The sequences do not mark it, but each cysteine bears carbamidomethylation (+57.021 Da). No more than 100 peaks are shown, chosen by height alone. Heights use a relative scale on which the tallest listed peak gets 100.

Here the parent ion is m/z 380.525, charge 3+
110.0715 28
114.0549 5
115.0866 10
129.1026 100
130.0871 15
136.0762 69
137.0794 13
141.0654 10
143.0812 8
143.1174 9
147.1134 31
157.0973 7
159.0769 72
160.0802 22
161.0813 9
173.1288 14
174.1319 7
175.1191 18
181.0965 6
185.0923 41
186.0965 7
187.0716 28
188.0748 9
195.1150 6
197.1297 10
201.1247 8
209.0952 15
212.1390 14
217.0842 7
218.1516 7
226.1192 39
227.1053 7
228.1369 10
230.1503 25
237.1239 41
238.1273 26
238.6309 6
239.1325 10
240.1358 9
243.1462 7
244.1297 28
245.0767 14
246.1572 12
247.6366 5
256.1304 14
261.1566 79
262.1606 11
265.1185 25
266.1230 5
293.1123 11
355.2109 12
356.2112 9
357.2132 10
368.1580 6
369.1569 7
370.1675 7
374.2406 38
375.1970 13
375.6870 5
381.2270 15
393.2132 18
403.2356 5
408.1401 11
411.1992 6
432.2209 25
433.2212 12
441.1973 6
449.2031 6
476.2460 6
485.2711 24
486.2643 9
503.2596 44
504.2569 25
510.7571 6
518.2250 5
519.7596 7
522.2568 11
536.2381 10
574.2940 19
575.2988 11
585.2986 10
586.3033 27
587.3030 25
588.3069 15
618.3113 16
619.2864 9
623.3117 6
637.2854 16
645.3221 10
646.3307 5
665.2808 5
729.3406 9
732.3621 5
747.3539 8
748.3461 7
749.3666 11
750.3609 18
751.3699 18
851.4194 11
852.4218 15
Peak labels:
147.1134: y1 +K
261.1566: y2 +N
374.2406: y3 +I
618.3113: y5 +DE
747.3539: y6 +E
519.7596: y8(2+) +KY
230.1503: b2 +TK
393.2132: b3 +Y
522.2568: b4 +E
637.2854: b5 +D
129.1026: y1-H2O
130.0871: y1-NH3
243.1462: y2-H2O
244.1297: y2-NH3
357.2132: y3-NH3
485.2711: y4-H2O
729.3406: y6-H2O
510.7571: y8-H2O(2+)
212.1390: b2-H2O
408.1401: int. YED
536.2381: int. KYED
136.0762: immonium Y
137.0794: immonium Y+i
262.1606: y2+i
Plausible peptides:
  TKYEDEINK	firm
Mods: none; Formula: C49H78N12O19; Residues the ladder does not order: none

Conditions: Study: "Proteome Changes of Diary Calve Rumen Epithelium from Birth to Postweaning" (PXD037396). Material from Bos taurus was analysed. Conditions of this sample: strain: Holstein; material: rumen epithelium. Proteins were subjected to digestion with trypsin. Note that the data were acquired on Q Exactive HF with HCD fragmentation.